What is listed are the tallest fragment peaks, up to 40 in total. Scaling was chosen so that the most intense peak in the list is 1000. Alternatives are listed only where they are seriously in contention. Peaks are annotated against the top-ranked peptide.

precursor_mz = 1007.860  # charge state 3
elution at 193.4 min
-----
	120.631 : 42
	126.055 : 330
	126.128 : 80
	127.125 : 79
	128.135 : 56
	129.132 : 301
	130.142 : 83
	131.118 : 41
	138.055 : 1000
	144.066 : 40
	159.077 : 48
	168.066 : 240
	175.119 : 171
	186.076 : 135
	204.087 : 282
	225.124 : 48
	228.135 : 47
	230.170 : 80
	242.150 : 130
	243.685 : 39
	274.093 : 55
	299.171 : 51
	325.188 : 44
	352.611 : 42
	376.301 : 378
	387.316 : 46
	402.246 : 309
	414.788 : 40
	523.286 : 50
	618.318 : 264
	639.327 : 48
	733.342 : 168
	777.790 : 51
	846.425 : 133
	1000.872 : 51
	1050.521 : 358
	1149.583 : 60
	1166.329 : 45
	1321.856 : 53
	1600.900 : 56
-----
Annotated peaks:
175.119 → y1
225.124 → b2-NH3
242.150 → b2
299.171 → b3
402.246 → y3
618.318 → y5
733.342 → y6
846.425 → y7
1050.521 → y9
1149.583 → y10
Best match: LQGTTSVLGDVQLTVASSNVGFIDTDQVR picked at isotope +1 (prob. 90%)
Chemical formula: C129H214N36O47
Bond coverage: 9 of 28
Organism: Homo sapiens
Neutral mass: 3020.558 Da (M+1 peak)

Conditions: The specimen is from Homo sapiens. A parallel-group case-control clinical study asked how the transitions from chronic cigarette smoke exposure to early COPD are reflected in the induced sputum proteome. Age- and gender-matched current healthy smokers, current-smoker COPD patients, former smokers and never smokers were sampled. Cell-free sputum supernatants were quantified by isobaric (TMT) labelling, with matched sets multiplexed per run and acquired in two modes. Sample details: material: induced sputum supernatant. The sample was digested using trypsin. The fragmentation method was HCD.